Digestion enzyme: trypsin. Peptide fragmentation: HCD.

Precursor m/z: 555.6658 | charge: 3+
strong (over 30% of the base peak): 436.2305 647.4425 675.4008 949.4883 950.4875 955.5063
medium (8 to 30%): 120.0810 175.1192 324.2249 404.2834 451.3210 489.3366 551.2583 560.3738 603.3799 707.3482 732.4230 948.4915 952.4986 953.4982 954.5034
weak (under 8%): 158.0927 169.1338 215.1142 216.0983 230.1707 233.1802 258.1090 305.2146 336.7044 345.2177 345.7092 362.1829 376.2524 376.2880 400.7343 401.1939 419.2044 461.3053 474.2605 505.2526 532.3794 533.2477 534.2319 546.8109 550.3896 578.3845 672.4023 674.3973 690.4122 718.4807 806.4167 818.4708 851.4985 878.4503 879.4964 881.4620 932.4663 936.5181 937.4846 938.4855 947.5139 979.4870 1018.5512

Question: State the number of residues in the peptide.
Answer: The peptide is 10 residues long.

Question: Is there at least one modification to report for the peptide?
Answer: Yes, it bears a TMTpro tag on the N-terminus and a TMTpro tag on K10.

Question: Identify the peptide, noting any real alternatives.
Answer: {"[+304.2071]-AINSQEAPVK[+304.2071]": 0.99}

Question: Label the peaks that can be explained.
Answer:
305.2146: whole tag
324.2249: y(3)^2
376.2524: b(1)
451.3210: y(1)
489.3366: b(2)
532.3794: y(2)-H2O
550.3896: y(2)
603.3799: b(3)
647.4425: y(3)
672.4023: b(4)-H2O
690.4122: b(4)
718.4807: y(4)
818.4708: b(5)
947.5139: b(6)
1018.5512: b(7)

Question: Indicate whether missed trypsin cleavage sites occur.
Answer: None present.

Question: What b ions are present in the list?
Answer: b1, b2, b3, b4, b5, b6 and b7.

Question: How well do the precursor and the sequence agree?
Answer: The calculated m/z comes out at 555.6657, for an error of +0.1 ppm.